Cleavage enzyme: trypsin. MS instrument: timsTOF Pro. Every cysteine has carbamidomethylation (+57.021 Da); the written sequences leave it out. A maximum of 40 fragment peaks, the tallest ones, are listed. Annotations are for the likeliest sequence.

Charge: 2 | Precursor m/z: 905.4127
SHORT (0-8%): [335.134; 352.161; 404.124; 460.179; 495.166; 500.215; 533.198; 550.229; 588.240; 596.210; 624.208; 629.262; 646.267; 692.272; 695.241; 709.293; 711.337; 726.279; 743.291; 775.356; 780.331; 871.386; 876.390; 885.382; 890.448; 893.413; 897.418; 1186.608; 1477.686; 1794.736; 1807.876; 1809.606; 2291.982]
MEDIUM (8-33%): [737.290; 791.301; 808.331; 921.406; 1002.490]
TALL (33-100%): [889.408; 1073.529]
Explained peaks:
550.229 → y4
889.408 → y7
1002.490 → y8
1073.529 → y9
1186.608 → y10
335.134 → b3
495.166 → b4
624.208 → b5
737.290 → b6
808.331 → b7
921.406 → b8
533.198 → y4-NH3
791.301 → b7-NH3
596.210 → a5
709.293 → a6
780.331 → a7
893.413 → a8
404.124 → internal NCE
500.215 → internal PELC
629.262 → internal PELCE
Sequence: GYNCEIAIPELCENK - confident
PTMs: only the fixed ones
Monoisotopic mass: 1808.8073 Da
Share of listed intensity explained: 79%
Cleavages seen: 7 of 14
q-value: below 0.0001
Neutral mass: 1808.811 Da
Stretches of unproven order: G1-N3, P9-L11, C12-K15